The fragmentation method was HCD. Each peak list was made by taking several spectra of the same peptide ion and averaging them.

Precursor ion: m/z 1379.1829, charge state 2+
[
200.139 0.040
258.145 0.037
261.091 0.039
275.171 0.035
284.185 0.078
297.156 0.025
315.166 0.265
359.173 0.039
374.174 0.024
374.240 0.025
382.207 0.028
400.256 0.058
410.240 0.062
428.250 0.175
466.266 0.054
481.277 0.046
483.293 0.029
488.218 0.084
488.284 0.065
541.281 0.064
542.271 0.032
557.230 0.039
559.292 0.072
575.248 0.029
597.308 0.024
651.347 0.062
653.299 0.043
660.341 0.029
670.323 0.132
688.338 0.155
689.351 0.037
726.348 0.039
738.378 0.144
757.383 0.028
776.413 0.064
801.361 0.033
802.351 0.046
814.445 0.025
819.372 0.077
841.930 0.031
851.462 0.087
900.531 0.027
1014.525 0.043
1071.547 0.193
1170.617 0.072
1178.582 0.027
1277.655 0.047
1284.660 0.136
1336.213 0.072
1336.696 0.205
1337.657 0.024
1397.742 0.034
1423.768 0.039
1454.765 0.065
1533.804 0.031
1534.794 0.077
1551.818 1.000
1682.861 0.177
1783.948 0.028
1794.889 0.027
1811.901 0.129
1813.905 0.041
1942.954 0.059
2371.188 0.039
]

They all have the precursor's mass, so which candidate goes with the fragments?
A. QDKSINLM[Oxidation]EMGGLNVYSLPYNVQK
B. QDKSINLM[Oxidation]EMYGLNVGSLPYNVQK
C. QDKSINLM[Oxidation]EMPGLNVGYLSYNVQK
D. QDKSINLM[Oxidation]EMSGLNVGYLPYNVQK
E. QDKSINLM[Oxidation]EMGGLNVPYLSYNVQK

C, i.e. QDKSINLM[Oxidation]EMPGLNVGYLSYNVQK. Matched b and y ions stand at 9 for A, 9 for B, 17 for C, 9 for D and 12 for E.

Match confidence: 99%
Identified fragments: y14 1551.818, int SIN 315.166, y9 1071.547, y15 1682.861, int SINL 428.250, y6 738.378, y11 1284.660, y16 1811.901, y7 851.462, y14-NH3 1534.794, y10 1170.617, y13 1454.765, y4 488.284, y14++ 776.413, y5 651.347, int PGLNV 481.277, y8 1014.525, int EM 261.091, y2-NH3 258.145, y2 275.171, y12 1397.742, y14-H2O 1533.804, y15++ 841.930, int PGLN 382.207, y16-NH3 1794.889, y3 374.240, int SIN-H2O 297.156